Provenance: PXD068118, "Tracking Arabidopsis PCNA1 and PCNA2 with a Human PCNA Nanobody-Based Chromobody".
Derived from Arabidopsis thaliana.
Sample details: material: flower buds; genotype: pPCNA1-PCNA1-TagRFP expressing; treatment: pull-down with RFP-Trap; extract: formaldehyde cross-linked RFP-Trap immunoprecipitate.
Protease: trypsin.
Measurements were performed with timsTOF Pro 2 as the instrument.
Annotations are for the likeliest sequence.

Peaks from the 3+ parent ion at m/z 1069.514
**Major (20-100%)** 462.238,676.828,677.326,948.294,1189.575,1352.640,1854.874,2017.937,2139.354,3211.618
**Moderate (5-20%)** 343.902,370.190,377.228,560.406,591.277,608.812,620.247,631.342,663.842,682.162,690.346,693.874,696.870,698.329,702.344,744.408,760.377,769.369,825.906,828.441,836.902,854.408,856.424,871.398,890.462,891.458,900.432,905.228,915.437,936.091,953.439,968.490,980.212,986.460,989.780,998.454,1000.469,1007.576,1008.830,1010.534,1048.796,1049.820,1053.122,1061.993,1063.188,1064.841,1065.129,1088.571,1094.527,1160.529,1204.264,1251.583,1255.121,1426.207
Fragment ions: y3 = 462.238, y4 = 591.277, y5 = 690.346, y7 = 890.462, y10 = 1189.575, y11 = 1352.640, y11^2 = 676.828, b6 = 702.344, b10 = 1088.571, b15^2 = 825.906, b16^2 = 854.408, b17 = 1854.874, b18 = 2017.937, b18-H2O^2 = 1000.469
Proposed peptides:
* EELSSRSVSLTCMINGFYPSDISVEWEK - 90%
Intensity explained: 37%
Bonds covered: 10 of 27
Observed mass: 3205.520 Da
Order not fixed by the main ion series: E1-R6, S7-L10, T11-N15, P19-D21, I22-S23, W26-K28